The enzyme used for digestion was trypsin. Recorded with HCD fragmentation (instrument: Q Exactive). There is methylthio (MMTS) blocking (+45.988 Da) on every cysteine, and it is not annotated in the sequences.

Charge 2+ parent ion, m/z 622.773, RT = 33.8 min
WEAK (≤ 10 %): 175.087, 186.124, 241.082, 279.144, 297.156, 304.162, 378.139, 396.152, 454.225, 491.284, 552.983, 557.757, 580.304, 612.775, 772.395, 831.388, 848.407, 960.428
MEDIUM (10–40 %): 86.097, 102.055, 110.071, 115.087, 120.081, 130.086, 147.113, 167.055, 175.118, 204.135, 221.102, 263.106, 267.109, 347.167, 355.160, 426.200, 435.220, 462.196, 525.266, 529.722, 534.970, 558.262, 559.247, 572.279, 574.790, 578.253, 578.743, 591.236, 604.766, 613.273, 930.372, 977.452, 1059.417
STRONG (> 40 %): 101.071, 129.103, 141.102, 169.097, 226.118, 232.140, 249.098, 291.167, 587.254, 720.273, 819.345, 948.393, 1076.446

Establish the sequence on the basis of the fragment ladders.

Given a precursor m/z of 622.773 and a charge of 2+, the neutral mass equals 1243.531 Da.

y ladder, starting at 19.018 for water plus a proton, read from the C-terminus:
y1 175.118: +156.100 = R
y2 232.140: +57.022 = G
y3 347.167: +115.027 = D
y4 462.196: +115.029 = D
y5 591.236: +129.040 = E
y6 720.273: +129.037 = E
y7 819.345: +99.072 = V
y8 948.393: +129.048 = E
y9 1076.446: +128.053 = Q
Beyond the last y ion, up to the whole peptide (MH+): 168.09 = a gap consistent with A + P

The b series is read from the N-terminus and starts from a proton (1.007):
b2 169.097: +168.090 = a gap consistent with A + P
b3 297.156: +128.059 = Q
b4 426.200: +129.044 = E
b5 525.266: +99.066 = V

These steps get as far as {168.090}QEVEEDDGR, leaving the gaps open.

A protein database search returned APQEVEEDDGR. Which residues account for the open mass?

168.090 Da is AP, whose residues add up to 168.090.
The peptide's calculated mass is 1243.532 Da.

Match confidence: very high, 99%
Peak identities: y1 +R at 175.118; y2 +G at 232.140; y3 +D at 347.167; y4 +D at 462.196; y5 +E at 591.236; y6 +E at 720.273; y7 +V at 819.345; y8 +E at 948.393; y9 +Q at 1076.446; y10 2+ +P at 587.254; b2 +AP at 169.097; b3 +Q at 297.156; b4 +E at 426.200; b5 +V at 525.266; y8-H2O at 930.372; y9-NH3 at 1059.417; y9-H2O 2+ at 529.722; y10-H2O 2+ at 578.253; y10-NH3 2+ at 578.743; b3-H2O at 279.144; a2 at 141.102; internal-PQ at 226.118; internal-PQE at 355.160; immonium Q at 101.071; immonium E at 102.055